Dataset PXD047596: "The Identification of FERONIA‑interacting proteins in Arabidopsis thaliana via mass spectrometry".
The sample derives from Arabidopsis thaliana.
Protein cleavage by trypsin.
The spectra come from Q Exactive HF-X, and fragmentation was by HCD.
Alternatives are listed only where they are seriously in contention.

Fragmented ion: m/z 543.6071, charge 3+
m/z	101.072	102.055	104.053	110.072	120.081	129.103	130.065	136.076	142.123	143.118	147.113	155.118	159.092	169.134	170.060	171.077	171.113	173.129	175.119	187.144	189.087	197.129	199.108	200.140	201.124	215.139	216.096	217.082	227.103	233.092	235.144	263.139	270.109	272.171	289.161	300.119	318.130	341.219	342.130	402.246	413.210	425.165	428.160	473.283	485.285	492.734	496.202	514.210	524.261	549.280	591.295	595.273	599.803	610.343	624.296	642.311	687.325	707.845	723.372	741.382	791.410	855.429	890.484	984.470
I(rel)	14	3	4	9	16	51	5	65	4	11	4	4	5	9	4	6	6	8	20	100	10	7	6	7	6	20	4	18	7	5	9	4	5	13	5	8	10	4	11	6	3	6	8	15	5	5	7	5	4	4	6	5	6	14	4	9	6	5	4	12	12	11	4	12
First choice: TLSETLENMHALNR
Est. probability: 0.99
Runners-up: none
Mods: none
Precursor mass error: +0.4 ppm
Matched intensity: 41%
Neutral mass: 1627.799 Da
Explained peaks: 175.119 is y1, 289.161 is y2, 402.246 is y3, 473.283 is y4, 610.343 is y5, 741.382 is y6, 855.429 is y7, 984.470 is y8, 492.734 is y8++, 549.280 is y9++, 599.803 is y10++, 707.845 is y12++, 215.139 is b2, 591.295 is y10-NH3++, 197.129 is b2-H2O, 187.144 is a2, 300.119 is int SET-H2O, 318.130 is int SET, 102.055 is E immonium, 104.053 is M immonium, 110.072 is H immonium